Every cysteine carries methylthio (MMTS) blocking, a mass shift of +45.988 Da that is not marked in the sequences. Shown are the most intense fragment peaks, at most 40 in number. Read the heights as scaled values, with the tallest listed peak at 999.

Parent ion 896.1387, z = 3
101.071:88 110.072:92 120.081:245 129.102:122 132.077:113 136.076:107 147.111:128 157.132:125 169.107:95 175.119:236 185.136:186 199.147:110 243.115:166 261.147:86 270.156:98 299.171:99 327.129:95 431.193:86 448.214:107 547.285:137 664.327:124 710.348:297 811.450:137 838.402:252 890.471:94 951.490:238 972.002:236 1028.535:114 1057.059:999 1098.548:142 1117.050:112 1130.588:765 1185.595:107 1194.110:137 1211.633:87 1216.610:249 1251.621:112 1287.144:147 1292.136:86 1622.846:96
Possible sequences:
* LANQFGIYRPVTDLFLQYVSADR, probability 0.99
Modifications: none; Precursor mass error: +1.0 ppm; Explained intensity: 68%; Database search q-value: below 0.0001; Protein: Leucine rich pentatricopeptide repeat containing (LRPPRC, A0A8V0ZKH6); Organism: Gallus gallus; Measured neutral mass: 2685.394 Da
Fragment assignments: y1 175.119, y4 448.214, y5 547.285, y6 710.348, y7 838.402, y8 951.490, y9 1098.548, y10 1211.633, y15++ 890.471, y16++ 972.002, y17++ 1028.535, y18++ 1057.059, y19++ 1130.588, y21++ 1251.621, y22++ 1287.144, b3 299.171, y4-NH3 431.193, y20-H2O++ 1185.595, a2 157.132, Q immonium 101.071, F immonium 120.081, Y immonium 136.076

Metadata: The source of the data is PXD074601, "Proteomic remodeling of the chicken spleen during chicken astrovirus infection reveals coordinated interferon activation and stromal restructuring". Sample from Gallus gallus. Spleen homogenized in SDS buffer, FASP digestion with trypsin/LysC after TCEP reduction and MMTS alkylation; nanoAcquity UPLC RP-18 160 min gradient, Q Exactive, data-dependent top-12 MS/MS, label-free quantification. Experimental condition: strain: specific-pathogen-free White Leghorn; material: spleen; time: 4 days post-infection. Enzyme: trypsin. The mass spectrometer used for acquisition was Q Exactive.